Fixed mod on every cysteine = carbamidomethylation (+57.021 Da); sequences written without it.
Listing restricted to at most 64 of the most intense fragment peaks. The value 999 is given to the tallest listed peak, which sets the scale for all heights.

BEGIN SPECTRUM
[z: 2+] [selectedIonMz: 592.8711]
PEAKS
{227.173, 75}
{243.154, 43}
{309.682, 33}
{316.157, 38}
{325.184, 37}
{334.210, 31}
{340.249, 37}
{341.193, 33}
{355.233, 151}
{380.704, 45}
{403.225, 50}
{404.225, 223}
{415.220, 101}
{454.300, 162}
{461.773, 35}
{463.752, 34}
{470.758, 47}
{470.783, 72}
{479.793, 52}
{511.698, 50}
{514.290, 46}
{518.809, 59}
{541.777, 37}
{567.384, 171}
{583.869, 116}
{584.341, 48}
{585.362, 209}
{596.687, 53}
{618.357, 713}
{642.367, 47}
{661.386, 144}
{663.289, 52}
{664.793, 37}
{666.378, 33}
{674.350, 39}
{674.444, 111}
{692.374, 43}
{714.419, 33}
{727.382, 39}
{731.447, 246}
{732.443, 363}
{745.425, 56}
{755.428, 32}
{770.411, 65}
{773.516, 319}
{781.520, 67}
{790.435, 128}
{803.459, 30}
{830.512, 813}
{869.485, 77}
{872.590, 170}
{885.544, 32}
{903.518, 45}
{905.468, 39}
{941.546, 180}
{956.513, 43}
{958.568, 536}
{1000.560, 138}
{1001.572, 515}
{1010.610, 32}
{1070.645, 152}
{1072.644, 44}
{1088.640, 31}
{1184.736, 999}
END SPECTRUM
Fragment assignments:
- y3, 404.225
- y4, 618.357
- y4²⁺, 309.682
- y5, 731.447
- y6, 830.512
- y7, 958.568
- y7²⁺, 479.793
- b2, 227.173
- b3, 355.233
- b4, 454.300
- b5, 567.384
- b6, 781.520
- b8, 1010.610
- y5-NH3, 714.419
- y7-NH3, 941.546
- y7-H2O²⁺, 470.783
- precursor-H2O²⁺, 583.869
- precursor, 1184.736
Plausible peptides:
* LLQVLK[hydroxyisobutyryl]QTR (0.90)
Precursor mass error: -1.0 ppm; Explained intensity: 55%; Cleavages seen: 6 of 8; Source protein: Plakophilin-2 (Pkp2, Q9CQ73); Precursor neutral mass: 1183.728 Da

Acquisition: This sample is of Mus musculus origin. Recorded for this sample: material: kidney. The peptides come from proteins digested with trypsin. These spectra were measured on timsTOF Pro. Multiply charged fragments may be listed at their singly charged m/z, since the data were charge-deconvoluted.